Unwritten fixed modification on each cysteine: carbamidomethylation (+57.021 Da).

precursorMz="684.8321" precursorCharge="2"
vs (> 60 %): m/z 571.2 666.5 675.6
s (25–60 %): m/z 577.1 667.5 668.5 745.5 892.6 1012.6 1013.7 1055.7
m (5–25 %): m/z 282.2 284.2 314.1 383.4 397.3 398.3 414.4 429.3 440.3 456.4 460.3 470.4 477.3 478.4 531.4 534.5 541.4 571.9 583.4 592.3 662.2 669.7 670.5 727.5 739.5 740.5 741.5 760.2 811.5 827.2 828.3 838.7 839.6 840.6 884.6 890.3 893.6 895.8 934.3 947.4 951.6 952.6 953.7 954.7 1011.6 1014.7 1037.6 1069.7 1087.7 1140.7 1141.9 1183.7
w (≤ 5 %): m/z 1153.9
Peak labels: y2 +PR(+10.01) (282.2) | y3 +T (383.4) | y4 +G (440.3) | y5 +T (541.4) | y7 +GF (745.5) | y8 +F (892.6) | y9 +Y (1055.7) | y10 +Q (1183.7) | b3 +NAQ (314.1) | b4 +Y (477.3) | b7 +FGF (828.3) | b10 +TGT (1087.7) | y7-H2O (727.5) | y9-H2O (1037.6) | b4-NH3 (460.3) | b7-NH3 (811.5) | b10-H2O (1069.7) | precursor-H2O^2+ (675.6) | b4 M+1 (478.4) | y8 M+1 (893.6)
Best candidate: NAQYFGFTGTPR(+10.01)
Match confidence: 99%
Modifications: a heavy SILAC label on R12 | Mass error: -0.1 ppm | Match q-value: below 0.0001 | Source protein: Type I restriction enzyme SauMu50ORF195P endonuclease subunit (hsdR, Q99X26) | Protein positions: 390-401 | Protein's organism: Staphylococcus aureus

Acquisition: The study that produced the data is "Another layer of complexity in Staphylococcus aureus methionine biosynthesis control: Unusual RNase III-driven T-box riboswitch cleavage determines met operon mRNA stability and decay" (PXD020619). Origin (species): Staphylococcus aureus subsp. aureus str. Newman. Conditions of this sample: strain: Newman; material: cells; medium: chemically defined medium without methionine; treatment: methionine addition after methionine deprivation; dose: 10 mM methionine. The protein sample was treated with trypsin for digestion. Fragment tolerance: 0.5 m/z.